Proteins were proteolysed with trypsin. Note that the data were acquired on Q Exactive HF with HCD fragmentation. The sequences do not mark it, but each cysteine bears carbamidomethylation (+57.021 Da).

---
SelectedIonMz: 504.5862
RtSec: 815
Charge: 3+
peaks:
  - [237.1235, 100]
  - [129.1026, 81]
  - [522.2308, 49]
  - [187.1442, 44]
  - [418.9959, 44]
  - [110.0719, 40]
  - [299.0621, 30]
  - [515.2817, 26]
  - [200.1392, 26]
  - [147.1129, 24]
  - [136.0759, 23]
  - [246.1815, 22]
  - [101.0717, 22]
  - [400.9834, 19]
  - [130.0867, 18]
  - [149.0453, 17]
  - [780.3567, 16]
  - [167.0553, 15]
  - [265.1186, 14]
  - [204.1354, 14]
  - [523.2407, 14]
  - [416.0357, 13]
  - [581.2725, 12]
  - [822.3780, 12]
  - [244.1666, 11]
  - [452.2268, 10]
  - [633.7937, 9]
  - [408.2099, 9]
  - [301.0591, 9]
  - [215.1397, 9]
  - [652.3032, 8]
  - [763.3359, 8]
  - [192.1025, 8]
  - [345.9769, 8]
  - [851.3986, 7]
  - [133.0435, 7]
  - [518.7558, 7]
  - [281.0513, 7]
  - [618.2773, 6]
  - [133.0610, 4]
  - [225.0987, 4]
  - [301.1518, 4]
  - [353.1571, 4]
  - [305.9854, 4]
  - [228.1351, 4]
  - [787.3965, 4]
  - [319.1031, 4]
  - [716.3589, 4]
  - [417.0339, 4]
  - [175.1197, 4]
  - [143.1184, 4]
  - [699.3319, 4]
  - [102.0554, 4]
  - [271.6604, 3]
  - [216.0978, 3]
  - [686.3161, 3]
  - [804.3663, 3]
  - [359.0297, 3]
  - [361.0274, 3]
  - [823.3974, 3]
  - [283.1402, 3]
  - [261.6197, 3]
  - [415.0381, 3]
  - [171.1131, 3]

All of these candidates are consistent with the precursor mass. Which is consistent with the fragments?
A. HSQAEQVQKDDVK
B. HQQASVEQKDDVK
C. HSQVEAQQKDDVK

Which one? C, HSQVEAQQKDDVK. How many b and y ions match? 7 for A, 5 for B and 10 for C.

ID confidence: 99%
Peak assignments:
129.1026,y1-H2O
110.0719,imm(H)
147.1129,y1
246.1815,y2
101.0717,imm(Q)
130.0867,y1-NH3
780.3567,b7
581.2725,b5
452.2268,b4
633.7937,b11++
652.3032,b6
763.3359,b7-NH3
518.7558,b9++
225.0987,b2
353.1571,b3
102.0554,imm(E)